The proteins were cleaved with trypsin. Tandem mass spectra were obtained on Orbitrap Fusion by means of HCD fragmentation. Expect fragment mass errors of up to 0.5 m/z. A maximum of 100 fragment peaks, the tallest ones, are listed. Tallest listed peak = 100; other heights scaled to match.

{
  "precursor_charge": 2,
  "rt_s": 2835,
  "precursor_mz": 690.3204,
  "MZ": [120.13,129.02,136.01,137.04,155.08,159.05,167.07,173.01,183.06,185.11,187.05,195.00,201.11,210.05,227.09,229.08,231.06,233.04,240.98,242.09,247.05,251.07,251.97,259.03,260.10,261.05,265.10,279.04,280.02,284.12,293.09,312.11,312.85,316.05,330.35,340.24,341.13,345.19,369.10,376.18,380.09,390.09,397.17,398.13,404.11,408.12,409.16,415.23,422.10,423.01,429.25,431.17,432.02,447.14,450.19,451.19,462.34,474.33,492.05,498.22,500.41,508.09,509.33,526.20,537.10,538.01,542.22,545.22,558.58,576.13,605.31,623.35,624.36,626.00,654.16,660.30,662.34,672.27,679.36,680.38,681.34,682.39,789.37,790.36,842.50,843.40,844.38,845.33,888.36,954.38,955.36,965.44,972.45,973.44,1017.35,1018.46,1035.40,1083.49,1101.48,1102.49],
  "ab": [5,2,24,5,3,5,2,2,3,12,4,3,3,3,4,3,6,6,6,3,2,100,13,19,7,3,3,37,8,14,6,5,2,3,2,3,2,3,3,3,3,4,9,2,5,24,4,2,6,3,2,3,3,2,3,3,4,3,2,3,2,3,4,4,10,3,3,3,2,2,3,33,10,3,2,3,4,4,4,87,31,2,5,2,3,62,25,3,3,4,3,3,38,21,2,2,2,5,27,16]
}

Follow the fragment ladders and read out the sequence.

Converting the precursor at m/z 690.3204 (2+) to neutral mass gives 1378.626 Da.

y series from the C-terminal end, starting value H2O + H+ (19.018):
y? 185.11: +166.09 = a gap of unknown composition
y? 284.12: +99.01 = V
y? 397.17: +113.05 = L/I
y? 526.20: +129.03 = E
y? 623.35: +97.15 = P
y? 680.38: +57.03 = G
y? 843.40: +163.02 = Y
y? 972.45: +129.05 = E
y? 1101.48: +129.03 = E
Final y -> MH+: 278.15 = possibly D + Y, or F + M, or M + M(+15.99) (order not shown)

b fragments, read from the N-terminus, starting with one proton (1.007):
b2 279.04: +278.03 = possibly D + Y, or F + M, or M + M(+15.99) (order not shown)
b3 408.12: +129.08 = E
b4 537.10: +128.98 = E

Together the steps give [278.03]EEYGPELV[166.09], with each open stretch written as its mass. L stands for leucine or isoleucine, which have the same mass.

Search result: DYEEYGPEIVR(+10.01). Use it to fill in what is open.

DY accounts for the 278.03 gap (calc. 278.090).
R(+10.01) accounts for the 166.09 gap (calc. 166.109).
Calculated mass 1378.628 Da; observed 1378.626 Da.

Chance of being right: 99%
Matched peaks: 136.01: Y immonium, 167.07: y1-H2O, 185.11: y1, 251.07: a2, 279.04: b2, 284.12: y2, 380.09: a3, 390.09: b3-H2O, 397.17: y3, 398.13: y3 M+1, 408.12: b3, 409.16: b3 M+1, 526.20: y4, 537.10: b4, 538.01: b4 M+1, 605.31: y5-H2O, 623.35: y5, 624.36: y5 M+1, 662.34: y6-H2O, 680.38: y6, 843.40: y7, 844.38: y7 M+1, 972.45: y8, 973.44: y8 M+1, 1083.49: y9-H2O, 1101.48: y9, 1102.49: y9 M+1